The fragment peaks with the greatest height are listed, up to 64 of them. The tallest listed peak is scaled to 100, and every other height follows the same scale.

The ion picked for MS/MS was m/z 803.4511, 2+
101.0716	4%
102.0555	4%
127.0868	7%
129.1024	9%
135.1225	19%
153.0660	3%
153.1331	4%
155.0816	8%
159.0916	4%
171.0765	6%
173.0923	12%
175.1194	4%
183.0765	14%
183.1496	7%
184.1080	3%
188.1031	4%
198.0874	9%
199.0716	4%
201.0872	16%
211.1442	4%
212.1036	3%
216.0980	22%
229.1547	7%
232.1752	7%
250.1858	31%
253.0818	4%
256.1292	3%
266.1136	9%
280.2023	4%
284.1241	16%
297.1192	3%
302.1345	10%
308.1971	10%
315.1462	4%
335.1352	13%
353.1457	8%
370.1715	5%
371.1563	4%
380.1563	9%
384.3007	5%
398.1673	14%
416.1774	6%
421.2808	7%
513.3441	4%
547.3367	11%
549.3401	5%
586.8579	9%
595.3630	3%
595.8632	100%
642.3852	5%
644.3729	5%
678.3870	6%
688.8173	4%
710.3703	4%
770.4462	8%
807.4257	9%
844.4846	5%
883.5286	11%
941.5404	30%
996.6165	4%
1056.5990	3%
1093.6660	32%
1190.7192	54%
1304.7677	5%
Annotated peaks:
153.13 y1
250.19 y2
384.30 y3
513.34 y4
642.39 y5
770.45 y6
883.53 y7
996.62 y8
1093.67 y9
547.34 y9++
1190.72 y10
595.86 y10++
1304.77 y11
201.09 b2
302.13 b3
416.18 b4
135.12 y1-H2O
232.18 y2-H2O
586.86 y10-H2O++
644.37 y11-NH3++
183.08 b2-H2O
284.12 b3-H2O
398.17 b4-H2O
102.06 a1
173.09 a2
183.15 int. PI-CO
184.11 int. NP-CO
188.10 int. TN-CO
198.09 int. TN-H2O
211.14 int. PI
212.10 int. NP
216.10 int. TN
308.20 int. PPI
421.28 int. PPII
549.34 int. PPIIQ
678.39 int. PPIIQE
710.37 int. PIIQEE
101.07 imm(Q)
Ranked matches:
- EATNPPIIQEEK[Label:13C(6)]PK[Label:13C(6)] (confidence 99%)
Formula: C58[13C]12H116N18O24
Monoisotopic mass: 1604.8812 Da
Matched intensity: 74%
Bonds covered: 12 of 13
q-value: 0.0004
Measured neutral mass: 1604.888 Da
Residues the ladder does not order: E1-A2

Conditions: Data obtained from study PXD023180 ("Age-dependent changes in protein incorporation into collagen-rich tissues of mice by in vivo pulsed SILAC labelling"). Species: Mus musculus. The sample: treatment: pulsed SILAC heavy lysine diet. For digestion, trypsin was used. Fragmentation | HCD.